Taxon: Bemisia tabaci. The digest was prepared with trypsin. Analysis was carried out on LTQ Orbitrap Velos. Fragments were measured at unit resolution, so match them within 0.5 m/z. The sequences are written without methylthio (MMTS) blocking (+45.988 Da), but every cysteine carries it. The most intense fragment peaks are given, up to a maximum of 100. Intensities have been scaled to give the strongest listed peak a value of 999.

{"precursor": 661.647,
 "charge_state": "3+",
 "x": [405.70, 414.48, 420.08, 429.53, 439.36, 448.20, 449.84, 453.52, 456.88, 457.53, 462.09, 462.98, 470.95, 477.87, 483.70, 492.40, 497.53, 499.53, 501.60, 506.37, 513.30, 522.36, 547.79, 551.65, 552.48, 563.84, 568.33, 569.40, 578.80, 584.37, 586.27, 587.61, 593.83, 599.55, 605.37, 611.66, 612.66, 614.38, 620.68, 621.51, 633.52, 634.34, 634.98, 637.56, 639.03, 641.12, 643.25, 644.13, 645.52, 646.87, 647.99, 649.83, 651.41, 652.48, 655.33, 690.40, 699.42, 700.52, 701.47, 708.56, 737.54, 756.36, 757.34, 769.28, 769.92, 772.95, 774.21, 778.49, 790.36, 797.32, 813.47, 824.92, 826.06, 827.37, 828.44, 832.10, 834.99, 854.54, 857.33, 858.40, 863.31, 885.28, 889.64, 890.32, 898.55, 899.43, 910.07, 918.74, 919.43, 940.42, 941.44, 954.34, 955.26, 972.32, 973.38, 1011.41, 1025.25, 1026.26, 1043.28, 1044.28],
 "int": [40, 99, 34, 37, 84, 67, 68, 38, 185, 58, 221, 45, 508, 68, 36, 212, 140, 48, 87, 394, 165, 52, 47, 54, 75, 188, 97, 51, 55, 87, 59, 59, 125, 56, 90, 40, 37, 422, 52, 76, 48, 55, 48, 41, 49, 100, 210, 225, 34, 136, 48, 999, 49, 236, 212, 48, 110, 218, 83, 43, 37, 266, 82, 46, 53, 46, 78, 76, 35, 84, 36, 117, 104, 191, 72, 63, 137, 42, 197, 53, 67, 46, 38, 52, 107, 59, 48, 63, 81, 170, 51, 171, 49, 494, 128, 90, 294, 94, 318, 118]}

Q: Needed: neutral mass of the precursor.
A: (m/z − 1.00728) × 3 = 1981.919 Da.

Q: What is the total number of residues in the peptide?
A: Length: 17 residues.

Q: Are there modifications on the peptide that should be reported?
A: No, none to report.

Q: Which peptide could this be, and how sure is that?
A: ADQLRDQIADTTSEYEK
ID confidence: 99%

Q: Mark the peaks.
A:
  470.95 b8^2
  506.37 b9^2
  563.84 b10^2
  568.33 y4
  584.37 b5
  605.37 b11-H2O^2
  614.38 b11^2
  643.25 y11^2
  655.33 y5
  699.42 b13-H2O^2 or b6
  700.52 y12^2
  756.36 y6
  757.34 y6 M+1
  827.37 b7
  828.44 b7 M+1
  834.99 y14^2
  857.33 y7
  858.40 y7 M+1
  940.42 b8
  941.44 b8 M+1
  972.32 y8
  973.38 y8 M+1
  1011.41 b9
  1043.28 y9
  1044.28 y9 M+1

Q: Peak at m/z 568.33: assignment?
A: m/z 568.33 represents y4, namely the last 4 residues (EYEK), charge 1+.

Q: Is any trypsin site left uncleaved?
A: Yes: after R5 (1 in all).

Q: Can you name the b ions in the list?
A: b5, b7, b8, b9, b10 and b11.